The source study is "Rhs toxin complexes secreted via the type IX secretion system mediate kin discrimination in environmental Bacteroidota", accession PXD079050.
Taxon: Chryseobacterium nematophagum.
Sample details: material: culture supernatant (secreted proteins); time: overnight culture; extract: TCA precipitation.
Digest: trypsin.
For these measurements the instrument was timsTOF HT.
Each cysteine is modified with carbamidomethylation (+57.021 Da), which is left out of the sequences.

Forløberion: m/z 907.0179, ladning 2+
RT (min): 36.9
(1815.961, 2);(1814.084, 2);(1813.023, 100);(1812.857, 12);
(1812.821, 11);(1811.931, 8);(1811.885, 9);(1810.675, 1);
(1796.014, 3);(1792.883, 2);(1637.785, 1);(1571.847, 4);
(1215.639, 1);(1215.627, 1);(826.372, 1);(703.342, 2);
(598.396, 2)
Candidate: KIKDISAQLLEGEVNR - 60%; or another sequence or form - 40%
Peak assignments: 598.396: b5 | 703.342: y6 | 1215.627: y11 | 1571.847: y14 | 1813.023: prec